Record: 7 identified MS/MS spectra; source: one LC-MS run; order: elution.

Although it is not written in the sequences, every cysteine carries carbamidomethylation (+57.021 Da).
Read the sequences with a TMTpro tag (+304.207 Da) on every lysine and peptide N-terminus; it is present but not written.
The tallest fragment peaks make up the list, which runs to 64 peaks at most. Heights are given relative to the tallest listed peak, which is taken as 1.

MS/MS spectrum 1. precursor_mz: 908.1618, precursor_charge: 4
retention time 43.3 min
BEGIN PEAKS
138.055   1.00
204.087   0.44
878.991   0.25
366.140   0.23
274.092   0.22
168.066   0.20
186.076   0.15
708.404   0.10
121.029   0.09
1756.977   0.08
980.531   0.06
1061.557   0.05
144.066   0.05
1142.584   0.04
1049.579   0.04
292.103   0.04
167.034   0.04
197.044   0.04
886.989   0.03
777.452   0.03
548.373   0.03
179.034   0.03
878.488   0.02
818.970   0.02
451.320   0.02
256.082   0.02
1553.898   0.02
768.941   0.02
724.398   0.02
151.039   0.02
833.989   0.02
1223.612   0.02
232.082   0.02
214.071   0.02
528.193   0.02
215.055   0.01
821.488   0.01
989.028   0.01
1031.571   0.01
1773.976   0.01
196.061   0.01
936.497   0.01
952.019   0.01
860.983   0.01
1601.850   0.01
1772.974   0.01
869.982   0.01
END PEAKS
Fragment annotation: 138.055 [HexNAc fragment oxonium], 144.066 [HexNAc fragment oxonium], 168.066 [HexNAc-2H2O oxonium], 186.076 [HexNAc-H2O oxonium], 204.087 [HexNAc oxonium], 274.092 [NeuAc-H2O oxonium], 292.103 [NeuAc oxonium], 366.140 [HexHexNAc oxonium], 451.320 [y1], 528.193 [Hex2HexNAc oxonium], 708.404 [y3], 777.452 [Y0^2], 821.488 [y4], 878.991 [Y1^2], 980.531 [Y2^2], 1061.557 [Y3^2], 1142.584 [Y4^2], 1223.612 [Y5^2], 1553.898 [Y0], 1756.977 [Y1]
Suggested sequence: GGNVTLPCK carrying about 2076 Da of N-glycan of unsettled composition 90%

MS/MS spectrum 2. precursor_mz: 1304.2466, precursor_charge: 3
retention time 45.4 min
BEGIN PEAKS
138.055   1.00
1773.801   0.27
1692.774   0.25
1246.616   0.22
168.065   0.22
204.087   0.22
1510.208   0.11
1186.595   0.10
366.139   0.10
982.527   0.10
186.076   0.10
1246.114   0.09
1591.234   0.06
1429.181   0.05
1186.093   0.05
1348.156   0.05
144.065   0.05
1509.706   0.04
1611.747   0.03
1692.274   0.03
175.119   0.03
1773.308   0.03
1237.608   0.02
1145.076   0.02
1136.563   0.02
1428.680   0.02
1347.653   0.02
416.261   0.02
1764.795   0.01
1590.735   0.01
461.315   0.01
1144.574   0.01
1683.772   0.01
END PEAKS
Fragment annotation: 138.055 [HexNAc fragment oxonium], 144.065 [HexNAc fragment oxonium], 168.065 [HexNAc-2H2O oxonium], 175.119 [y1], 186.076 [HexNAc-H2O oxonium], 204.087 [HexNAc oxonium], 366.139 [HexHexNAc oxonium], 416.261 [y3], 461.315 [b1], 982.527 [b6], 1144.574 [Y0^2], 1145.076 [Y0^2 13C], 1246.114 [Y1^2], 1246.616 [Y1^2 13C], 1347.653 [Y2^2], 1348.156 [Y2^2 13C], 1428.680 [Y3^2], 1429.181 [Y3^2 13C], 1509.706 [Y4^2], 1510.208 [Y4^2 13C], 1590.735 [Y5^2]
Suggested sequence: RGTFTDCALAN[+1622.5816]MTEQIR 90%
Molecular formula: C151[13C]7H261N31[15N]2O76S2
Source protein: Collagen alpha-2(VI) chain (COL6A2, P12110)
Protein positions: 130-146
Stretches of unproven order: G2-D6, C7-E14, Q15-I16

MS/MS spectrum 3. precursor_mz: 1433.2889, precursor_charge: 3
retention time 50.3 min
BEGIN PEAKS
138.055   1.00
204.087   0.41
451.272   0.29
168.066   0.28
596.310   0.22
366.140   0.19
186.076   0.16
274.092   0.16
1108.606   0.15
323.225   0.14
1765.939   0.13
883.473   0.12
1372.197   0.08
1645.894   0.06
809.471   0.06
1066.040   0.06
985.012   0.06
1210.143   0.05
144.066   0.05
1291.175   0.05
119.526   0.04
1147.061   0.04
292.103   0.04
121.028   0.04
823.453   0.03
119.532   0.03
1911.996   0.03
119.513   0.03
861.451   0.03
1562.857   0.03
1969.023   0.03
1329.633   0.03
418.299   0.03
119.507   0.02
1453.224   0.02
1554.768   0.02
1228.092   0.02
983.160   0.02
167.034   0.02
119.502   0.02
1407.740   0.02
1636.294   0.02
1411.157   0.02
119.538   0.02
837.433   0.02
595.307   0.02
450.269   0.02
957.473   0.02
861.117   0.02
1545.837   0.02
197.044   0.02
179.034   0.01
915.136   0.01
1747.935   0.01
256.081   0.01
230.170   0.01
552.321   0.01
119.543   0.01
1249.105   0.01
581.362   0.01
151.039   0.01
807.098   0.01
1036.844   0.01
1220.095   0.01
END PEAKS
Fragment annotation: 138.055 [HexNAc fragment oxonium], 144.066 [HexNAc fragment oxonium], 168.066 [HexNAc-2H2O oxonium], 186.076 [HexNAc-H2O oxonium], 204.087 [HexNAc oxonium], 274.092 [NeuAc-H2O oxonium], 292.103 [NeuAc oxonium], 366.140 [HexHexNAc oxonium], 418.299 [b1], 581.362 [b2], 809.471 [b4], 883.473 [Y1^2], 985.012 [Y2^2], 1066.040 [Y3^2], 1147.061 [Y4^2], 1228.092 [Y5^2], 1562.857 [Y0], 1765.939 [Y1], 1911.996 [Y1+Fuc], 1969.023 [Y2]
Suggested sequence: LYLDHNNLTR plus an N-glycan near 2733 Da; its composition is open, taking the precursor as the M+2 isotope peak 90%

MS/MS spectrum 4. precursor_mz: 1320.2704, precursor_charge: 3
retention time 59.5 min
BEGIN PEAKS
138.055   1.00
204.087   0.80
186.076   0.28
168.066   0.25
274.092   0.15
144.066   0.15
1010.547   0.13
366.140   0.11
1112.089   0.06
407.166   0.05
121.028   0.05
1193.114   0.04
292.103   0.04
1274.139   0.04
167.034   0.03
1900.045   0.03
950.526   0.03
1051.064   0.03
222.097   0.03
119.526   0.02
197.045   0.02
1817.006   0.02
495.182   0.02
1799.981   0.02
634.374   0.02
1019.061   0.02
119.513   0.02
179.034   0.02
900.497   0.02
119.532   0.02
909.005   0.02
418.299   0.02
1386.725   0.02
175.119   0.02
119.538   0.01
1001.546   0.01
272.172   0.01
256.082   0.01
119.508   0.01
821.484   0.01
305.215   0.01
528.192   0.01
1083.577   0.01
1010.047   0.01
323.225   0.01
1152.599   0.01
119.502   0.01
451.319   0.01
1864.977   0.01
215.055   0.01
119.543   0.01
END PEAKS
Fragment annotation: 138.055 [HexNAc fragment oxonium], 144.066 [HexNAc fragment oxonium], 168.066 [HexNAc-2H2O oxonium], 175.119 [y1], 186.076 [HexNAc-H2O oxonium], 204.087 [HexNAc oxonium], 272.172 [y2], 274.092 [NeuAc-H2O oxonium], 292.103 [NeuAc oxonium], 305.215 [tag ion], 366.140 [HexHexNAc oxonium], 418.299 [b1], 528.192 [Hex2HexNAc oxonium], 634.374 [b3], 909.005 [Y0^2], 1010.547 [Y1^2], 1083.577 [Y1+Fuc^2], 1112.089 [Y2^2], 1193.114 [Y3^2], 1274.139 [Y4^2], 1817.006 [Y0]
Suggested sequence: ITDIEN[+2141.7880]GSLANIPR 90%
Molecular formula: C155[13C]7H269N27[15N]2O83
Source protein: Asporin (ASPN, Q9BXN1)
Protein positions: 277-290
Stretches of unproven order: T2-D3, I4-I12

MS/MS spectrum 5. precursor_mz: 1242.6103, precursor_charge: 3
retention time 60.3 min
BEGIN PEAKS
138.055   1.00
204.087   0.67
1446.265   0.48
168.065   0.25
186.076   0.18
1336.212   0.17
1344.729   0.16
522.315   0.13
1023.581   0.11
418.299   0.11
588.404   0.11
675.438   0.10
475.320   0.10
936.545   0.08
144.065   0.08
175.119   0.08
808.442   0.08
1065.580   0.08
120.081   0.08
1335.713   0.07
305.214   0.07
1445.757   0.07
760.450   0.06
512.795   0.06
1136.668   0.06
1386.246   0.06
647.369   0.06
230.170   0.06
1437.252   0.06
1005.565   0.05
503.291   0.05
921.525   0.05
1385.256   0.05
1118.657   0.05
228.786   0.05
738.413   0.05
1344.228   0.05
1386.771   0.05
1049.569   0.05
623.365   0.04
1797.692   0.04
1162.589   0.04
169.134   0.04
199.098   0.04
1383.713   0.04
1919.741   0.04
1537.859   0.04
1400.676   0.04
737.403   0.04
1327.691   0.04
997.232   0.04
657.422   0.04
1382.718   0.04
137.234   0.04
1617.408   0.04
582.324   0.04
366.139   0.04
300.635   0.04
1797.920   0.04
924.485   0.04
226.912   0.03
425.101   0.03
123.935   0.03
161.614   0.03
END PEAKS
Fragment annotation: 120.081 [imm. F], 138.055 [HexNAc fragment oxonium], 144.065 [HexNAc fragment oxonium], 168.065 [HexNAc-2H2O oxonium], 175.119 [y1], 186.076 [HexNAc-H2O oxonium], 204.087 [HexNAc oxonium], 305.214 [tag ion], 366.139 [HexHexNAc oxonium], 418.299 [b1], 475.320 [b2], 522.315 [y4], 588.404 [b3], 623.365 [y5], 657.422 [b4-18], 675.438 [b4], 737.403 [y6], 808.442 [y7], 921.525 [y8], 936.545 [b6], 1005.565 [b7-18], 1023.581 [b7], 1065.580 [y10], 1118.657 [b8-18], 1136.668 [b8], 1162.589 [y11-17], 1344.228 [Y0^2], 1445.757 [Y1^2]
Suggested sequence: LGLSFNSISAVDNGSLANTPHLR plus an N-glycan near 1038 Da; its composition is open 90%

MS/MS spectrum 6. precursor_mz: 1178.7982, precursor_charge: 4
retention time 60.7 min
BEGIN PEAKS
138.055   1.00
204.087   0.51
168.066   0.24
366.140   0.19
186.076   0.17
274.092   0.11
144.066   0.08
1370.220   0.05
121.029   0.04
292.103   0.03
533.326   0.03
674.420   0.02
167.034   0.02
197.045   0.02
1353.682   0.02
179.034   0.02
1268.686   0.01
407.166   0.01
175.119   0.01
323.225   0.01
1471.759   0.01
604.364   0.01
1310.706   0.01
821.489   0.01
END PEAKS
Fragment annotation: 138.055 [HexNAc fragment oxonium], 144.066 [HexNAc fragment oxonium], 168.066 [HexNAc-2H2O oxonium], 175.119 [y1], 186.076 [HexNAc-H2O oxonium], 204.087 [HexNAc oxonium], 366.140 [HexHexNAc oxonium], 533.326 [b2], 604.364 [b3], 674.420 [y6], 1268.686 [Y0^2], 1370.220 [Y1^2], 1471.759 [Y2^2]
Suggested sequence: LDAPTNLQFVNETDSTVLVR with an N-glycan of about 2175 Da, composition not settled, taking the precursor as the M+1 isotope peak 90%

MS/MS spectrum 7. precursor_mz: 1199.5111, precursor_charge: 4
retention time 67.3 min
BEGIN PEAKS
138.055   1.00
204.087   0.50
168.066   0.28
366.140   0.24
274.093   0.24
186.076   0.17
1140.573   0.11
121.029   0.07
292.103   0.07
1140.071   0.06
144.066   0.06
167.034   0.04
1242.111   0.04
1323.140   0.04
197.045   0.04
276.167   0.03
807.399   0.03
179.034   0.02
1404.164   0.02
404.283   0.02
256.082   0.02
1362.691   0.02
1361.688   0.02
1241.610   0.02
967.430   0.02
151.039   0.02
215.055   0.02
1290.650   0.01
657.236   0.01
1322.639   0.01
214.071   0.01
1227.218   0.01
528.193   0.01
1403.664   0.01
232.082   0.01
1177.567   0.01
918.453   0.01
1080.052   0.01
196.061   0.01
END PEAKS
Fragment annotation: 138.055 [HexNAc fragment oxonium], 144.066 [HexNAc fragment oxonium], 168.066 [HexNAc-2H2O oxonium], 186.076 [HexNAc-H2O oxonium], 204.087 [HexNAc oxonium], 276.167 [y2], 366.140 [HexHexNAc oxonium], 404.283 [b1], 528.193 [Hex2HexNAc oxonium], 807.399 [b4], 967.430 [b5], 1140.071 [Y1^2], 1140.573 [Y1^2 13C], 1177.567 [b7], 1241.610 [Y2^2], 1242.111 [Y2^2 13C], 1290.650 [b8], 1322.639 [Y3^2], 1323.140 [Y3^2 13C], 1361.688 [b9], 1362.691 [b9 13C], 1403.664 [Y4^2], 1404.164 [Y4^2 13C]
Suggested sequence: VCQDCPLLAPLNDTR plus an N-glycan near 2718 Da; its composition is open, taking the precursor as the M+1 isotope peak 90%

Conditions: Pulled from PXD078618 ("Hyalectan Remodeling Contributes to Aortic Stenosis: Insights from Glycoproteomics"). Species: Homo sapiens. Guanidine HCl extracts of valve leaflets; reduction, alkylation, trypsin/LysC digestion, C18 cleanup, TMTpro 16plex labelling, HILIC-Z glycopeptide enrichment into 16 fractions; nanoLC C18 on Orbitrap Ascend with HCD-alt-EThcD. Experimental condition: material: aortic valve leaflet; extract: guanidine HCl extract, glycopeptide enriched (HILIC-Z); multiplexed groups: control valve, noncalcified and calcified regions of diseased valve, pooled reference. Proteolytic enzyme: trypsin. Note that the data were acquired on Orbitrap Ascend with HCD fragmentation.